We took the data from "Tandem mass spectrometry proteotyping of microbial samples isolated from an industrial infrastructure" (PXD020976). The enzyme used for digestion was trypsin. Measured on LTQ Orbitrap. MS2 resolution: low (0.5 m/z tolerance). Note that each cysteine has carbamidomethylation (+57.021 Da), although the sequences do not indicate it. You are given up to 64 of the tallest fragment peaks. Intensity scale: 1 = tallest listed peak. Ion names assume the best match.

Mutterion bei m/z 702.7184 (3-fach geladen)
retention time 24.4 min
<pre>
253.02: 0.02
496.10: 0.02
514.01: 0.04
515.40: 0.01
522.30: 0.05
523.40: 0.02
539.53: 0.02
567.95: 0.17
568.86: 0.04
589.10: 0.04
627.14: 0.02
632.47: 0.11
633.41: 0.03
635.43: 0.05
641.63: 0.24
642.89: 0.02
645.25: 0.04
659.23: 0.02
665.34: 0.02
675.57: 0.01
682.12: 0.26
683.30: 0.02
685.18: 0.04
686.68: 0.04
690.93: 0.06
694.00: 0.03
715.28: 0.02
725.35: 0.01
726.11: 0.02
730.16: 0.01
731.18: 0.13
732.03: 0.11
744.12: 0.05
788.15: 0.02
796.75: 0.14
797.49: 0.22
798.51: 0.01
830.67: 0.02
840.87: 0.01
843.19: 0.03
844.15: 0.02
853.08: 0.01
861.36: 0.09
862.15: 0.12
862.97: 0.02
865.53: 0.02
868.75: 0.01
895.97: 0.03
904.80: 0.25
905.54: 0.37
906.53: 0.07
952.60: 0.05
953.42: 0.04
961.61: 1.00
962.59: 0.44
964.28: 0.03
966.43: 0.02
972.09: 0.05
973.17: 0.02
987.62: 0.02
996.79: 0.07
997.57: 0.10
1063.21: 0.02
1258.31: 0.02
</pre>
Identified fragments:
y4 522.30
y8 964.28
y10++ 567.95
y11++ 632.47
y12++ 682.12
y13++ 731.18
y14++ 796.75
y15++ 861.36
y16++ 904.80
y17++ 961.61
y18++ 996.79
b5 514.01
b6 645.25
b7 744.12
b8 843.19
b9 972.09
y16-H2O++ 895.97
y4 iso1 523.40
b9 iso1 973.17
Putative peptide: IALSEMVVEGIQTNVPLHR [almost certain]
Modified residues: none
Molecular formula: C92H156N26O28S
Monoisotopic mass: 2105.1303 Da
Precursor mass error: +1.5 ppm
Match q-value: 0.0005
Neutral mass: 2105.133 Da
Order taken from the database: G10-I11, Q12-V15, P16-R19